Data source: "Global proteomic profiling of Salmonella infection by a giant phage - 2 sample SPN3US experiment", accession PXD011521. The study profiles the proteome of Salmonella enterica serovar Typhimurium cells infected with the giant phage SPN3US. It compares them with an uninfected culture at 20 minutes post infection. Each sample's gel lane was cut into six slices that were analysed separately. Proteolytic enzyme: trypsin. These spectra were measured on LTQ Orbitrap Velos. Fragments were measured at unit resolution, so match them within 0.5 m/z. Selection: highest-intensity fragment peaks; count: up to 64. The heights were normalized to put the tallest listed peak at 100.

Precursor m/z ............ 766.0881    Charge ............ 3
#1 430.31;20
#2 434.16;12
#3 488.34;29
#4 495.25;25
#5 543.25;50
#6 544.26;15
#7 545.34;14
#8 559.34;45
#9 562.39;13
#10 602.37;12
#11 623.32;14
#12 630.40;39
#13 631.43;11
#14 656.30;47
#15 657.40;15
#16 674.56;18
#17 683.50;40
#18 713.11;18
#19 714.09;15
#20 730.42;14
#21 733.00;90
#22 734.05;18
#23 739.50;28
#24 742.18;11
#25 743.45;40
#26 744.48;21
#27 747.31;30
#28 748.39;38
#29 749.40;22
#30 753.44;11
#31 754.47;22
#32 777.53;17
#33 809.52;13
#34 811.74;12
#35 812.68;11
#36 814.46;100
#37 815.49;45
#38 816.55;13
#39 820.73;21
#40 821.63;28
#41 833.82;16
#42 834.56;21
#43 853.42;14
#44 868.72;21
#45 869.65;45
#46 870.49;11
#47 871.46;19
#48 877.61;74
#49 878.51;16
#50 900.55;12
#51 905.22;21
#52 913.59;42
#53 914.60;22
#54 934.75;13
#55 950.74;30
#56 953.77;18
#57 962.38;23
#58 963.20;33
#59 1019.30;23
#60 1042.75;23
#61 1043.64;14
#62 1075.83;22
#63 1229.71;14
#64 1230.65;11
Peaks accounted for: y4 488.34 | y5 559.34 | y6 630.40 | y7 743.45 | y8 814.46 | y9 913.59 | y12 1229.71 | y17++ 877.61 | b4 430.31 | b5 543.25 | b6 656.30 | b8 871.46 | b15++ 777.53 | b17++ 869.65 | b18++ 905.22 | b21++ 1075.83 | b8-H2O 853.42 | b13-H2O++ 683.50 | b14-H2O++ 733.00 | y20++ or b20++ 1019.30 | b5 isotope 544.26 | y6 isotope 631.43 | b6 isotope 657.40 | y7 isotope 744.48 | y8 isotope 815.49 | y9 isotope 914.60 | y12 isotope 1230.65
What it could be:
#1 (+27.99)-AC(+57.02)IGIITNPVNTTVAIAAEVLK (likely, 80%)
#2 something else (long shot, 20%)
Neutral mass: 2295.242 Da